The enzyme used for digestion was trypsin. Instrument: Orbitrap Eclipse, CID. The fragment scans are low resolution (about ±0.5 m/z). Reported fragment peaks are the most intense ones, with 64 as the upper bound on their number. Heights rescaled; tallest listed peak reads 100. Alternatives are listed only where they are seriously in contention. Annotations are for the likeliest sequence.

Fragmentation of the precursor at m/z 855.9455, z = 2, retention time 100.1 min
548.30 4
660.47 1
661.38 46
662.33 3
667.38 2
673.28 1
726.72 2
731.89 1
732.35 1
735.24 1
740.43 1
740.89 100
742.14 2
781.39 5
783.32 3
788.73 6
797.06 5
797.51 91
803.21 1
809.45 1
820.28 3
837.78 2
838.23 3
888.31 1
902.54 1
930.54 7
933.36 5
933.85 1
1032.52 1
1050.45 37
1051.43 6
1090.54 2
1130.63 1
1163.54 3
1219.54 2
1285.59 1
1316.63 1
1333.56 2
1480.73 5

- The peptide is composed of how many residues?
  The peptide is 12 residues long.

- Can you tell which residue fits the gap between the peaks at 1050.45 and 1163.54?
  The distance between the peaks is 113.09, which fits the residue mass of leucine or isoleucine (L/I), 113.08.

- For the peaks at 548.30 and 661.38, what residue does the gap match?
  They sit 113.08 apart, and that matches leucine or isoleucine (L/I) (residue mass 113.08).

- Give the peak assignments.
  661.38,b3
1050.45,y9
930.54,b6
1051.43,y9+i
1480.73,b10
781.39,y6
548.30,b2
662.33,b3+i
1163.54,y10
1333.56,b9
1219.54,b8
1090.54,b7
740.43,b4-H2O

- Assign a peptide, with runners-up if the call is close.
  1. [TMTpro]-GWIPTAC[Carbamidomethyl]ENFIV: 99%

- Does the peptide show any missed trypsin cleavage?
  None were missed.

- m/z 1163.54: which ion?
  Identity of m/z 1163.54: y10 - the last 10 residues (IPTACENFIV), charge 1+.

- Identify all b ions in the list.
  b2, b3, b6, b7, b8, b9 and b10.